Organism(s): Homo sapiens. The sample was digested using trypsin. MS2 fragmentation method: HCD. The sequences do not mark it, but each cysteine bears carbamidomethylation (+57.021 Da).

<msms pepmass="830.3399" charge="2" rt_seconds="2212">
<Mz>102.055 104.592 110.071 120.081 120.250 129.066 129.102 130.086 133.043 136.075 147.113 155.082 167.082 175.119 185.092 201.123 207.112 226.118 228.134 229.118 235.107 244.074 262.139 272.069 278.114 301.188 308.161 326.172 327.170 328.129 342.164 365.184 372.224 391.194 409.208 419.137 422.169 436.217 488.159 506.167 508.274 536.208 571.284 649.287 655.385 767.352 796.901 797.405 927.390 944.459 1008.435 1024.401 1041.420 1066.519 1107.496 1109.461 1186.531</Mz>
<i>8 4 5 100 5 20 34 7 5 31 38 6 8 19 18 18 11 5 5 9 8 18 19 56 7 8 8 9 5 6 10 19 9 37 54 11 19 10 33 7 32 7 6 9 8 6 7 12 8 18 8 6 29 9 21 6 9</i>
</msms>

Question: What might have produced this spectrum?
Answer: [-17.0265]-QCFSLNYDLNCDK, firm

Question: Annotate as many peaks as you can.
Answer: 120.081 -> imm F, 272.069 -> b2, 147.113 -> y1, 391.194 -> int. LNY, 129.102 -> y1-H2O, 488.159 -> b4-H2O, 136.075 -> imm Y, 1041.420 -> y8, 422.169 -> y3, 262.139 -> y2, 201.123 -> int. SL, 244.074 -> a2, 207.112 -> int. FS-CO, 419.137 -> b3, 229.118 -> int. DL, 649.287 -> y5, 927.390 -> y7, 235.107 -> int. FS, 130.086 -> y1-NH3, 536.208 -> y4, 506.167 -> b4, 278.114 -> int. NY, 1024.401 -> y8-NH3, 228.134 -> int. LN, 133.043 -> imm C(cam)

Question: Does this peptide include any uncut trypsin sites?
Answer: No, none.

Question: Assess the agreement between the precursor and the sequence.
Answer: Error in ppm: -3.2 (calculated m/z 830.3425).